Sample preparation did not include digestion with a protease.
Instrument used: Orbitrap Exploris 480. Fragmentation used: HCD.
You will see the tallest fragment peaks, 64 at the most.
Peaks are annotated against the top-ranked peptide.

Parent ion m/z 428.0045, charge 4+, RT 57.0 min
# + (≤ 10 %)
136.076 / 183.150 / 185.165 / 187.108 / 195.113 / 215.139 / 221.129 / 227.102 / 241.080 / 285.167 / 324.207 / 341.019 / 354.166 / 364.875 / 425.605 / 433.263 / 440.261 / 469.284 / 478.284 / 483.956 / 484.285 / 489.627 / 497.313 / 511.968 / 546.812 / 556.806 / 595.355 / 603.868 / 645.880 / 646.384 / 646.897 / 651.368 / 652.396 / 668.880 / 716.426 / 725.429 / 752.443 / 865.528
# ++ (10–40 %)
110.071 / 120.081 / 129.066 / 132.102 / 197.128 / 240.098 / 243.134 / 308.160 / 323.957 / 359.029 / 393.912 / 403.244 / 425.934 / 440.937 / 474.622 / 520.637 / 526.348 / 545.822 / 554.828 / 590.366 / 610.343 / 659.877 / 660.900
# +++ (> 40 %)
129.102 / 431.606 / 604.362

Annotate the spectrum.
132.102  y1
243.134  y2-NH3
285.167  b2
403.244  b10+++
433.263  b7++
440.937  b11+++
483.956  b12+++
484.285  y4-H2O
497.313  b8++
526.348  b4
545.822  b9-H2O++
554.828  b9++
595.355  b10-H2O++
604.362  b10++
652.396  b11-NH3++
660.900  b11++
716.426  b12-H2O++
725.429  b12++
752.443  b6
865.528  b7

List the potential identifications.
QRLKPEIKDVIEQL - very strong

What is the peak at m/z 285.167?
The peak at m/z 285.167 comes from b2, that is, the first 2 residues (QR), charge 1+.

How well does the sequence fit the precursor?
Compared with the calculated m/z (428.0044), the error amounts to +0.3 ppm.

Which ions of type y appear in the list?
y1.